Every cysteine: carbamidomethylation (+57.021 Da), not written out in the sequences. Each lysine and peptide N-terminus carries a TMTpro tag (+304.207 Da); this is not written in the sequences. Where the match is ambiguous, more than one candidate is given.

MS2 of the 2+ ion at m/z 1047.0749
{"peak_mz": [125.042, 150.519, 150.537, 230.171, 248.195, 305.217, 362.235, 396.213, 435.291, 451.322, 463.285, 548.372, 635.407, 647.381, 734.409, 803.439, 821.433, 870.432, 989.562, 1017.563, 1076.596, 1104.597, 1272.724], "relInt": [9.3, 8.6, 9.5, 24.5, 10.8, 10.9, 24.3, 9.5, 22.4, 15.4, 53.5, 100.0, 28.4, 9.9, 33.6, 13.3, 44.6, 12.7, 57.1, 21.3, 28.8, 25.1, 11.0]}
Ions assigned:
* 451.322 = y1+ +K
* 548.372 = y2+ +P
* 635.407 = y3+ +S
* 989.562 = y6+ +PQE
* 1076.596 = y7+ +S
* 1272.724 = y9+ +PV
* 362.235 = b1+ +G
* 463.285 = b2+ +T
* 647.381 = b4+ +PS
* 734.409 = b5+ +S
* 821.433 = b6+ +S
* 1017.563 = b8+ +PV
* 1104.597 = b9+ +S
* 803.439 = b6-H2O+
* 435.291 = a2+
* 305.217 = intact tag
What it could be:
- GTPSSSPVSPQESPK [confident]
Mods: only the fixed ones
Error: +2.6 ppm
Cleavages seen: 10 of 14
Neutral mass: 2092.135 Da
Residues whose order the peaks leave open: P3-S4, P7-V8, P10-E12

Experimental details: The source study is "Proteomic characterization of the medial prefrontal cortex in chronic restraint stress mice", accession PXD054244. Sampled organism(s): Mus musculus. Sample details: material: medial prefrontal cortex. Cleavage enzyme: trypsin. Source instrument: Orbitrap Fusion Lumos.